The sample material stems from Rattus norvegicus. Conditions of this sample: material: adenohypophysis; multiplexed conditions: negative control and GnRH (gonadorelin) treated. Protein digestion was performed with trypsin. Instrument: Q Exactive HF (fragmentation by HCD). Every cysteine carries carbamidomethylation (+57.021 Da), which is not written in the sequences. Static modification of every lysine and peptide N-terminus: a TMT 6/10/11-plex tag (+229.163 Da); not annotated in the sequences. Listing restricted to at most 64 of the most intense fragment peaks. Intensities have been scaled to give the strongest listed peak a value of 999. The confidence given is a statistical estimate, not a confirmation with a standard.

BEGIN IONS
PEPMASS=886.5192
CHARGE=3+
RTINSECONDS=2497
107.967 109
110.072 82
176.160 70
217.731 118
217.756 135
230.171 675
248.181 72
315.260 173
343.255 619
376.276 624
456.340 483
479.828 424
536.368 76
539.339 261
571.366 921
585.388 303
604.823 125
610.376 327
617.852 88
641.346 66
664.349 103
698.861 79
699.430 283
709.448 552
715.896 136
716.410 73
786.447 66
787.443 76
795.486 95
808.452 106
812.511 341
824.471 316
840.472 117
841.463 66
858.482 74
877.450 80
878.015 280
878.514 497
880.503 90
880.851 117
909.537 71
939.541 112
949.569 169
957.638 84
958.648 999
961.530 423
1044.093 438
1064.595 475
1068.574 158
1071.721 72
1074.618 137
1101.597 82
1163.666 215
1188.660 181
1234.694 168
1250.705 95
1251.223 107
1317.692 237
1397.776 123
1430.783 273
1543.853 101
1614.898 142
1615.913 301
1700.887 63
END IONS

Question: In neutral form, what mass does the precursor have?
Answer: Multiplying (m/z − 1.00728) by 3 gives a neutral mass of 2656.536 Da.

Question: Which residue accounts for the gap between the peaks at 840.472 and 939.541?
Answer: The difference is 99.069, which corresponds to valine (V), residue mass 99.068.

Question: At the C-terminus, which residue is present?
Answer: The residue is lysine (K).

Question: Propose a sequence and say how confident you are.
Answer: {"LLN[Deamidated]GPDVETGTSTAIPQKK": "confident, 99%"}

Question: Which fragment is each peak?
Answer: intact tag 230.171, a1 315.260, b1 343.255, y1 376.276, b2 456.340, y4^2 479.828, y5^2 536.368, b3 571.366, b4-18 610.376, y11^2 795.486, b6 840.472, parent-18^3 880.503, parent-17^3 880.851, y13^2 909.537, b7 939.541, y4 958.648, y16^2 1044.093, b8 1068.574, y5 1071.721, y17^2 1101.597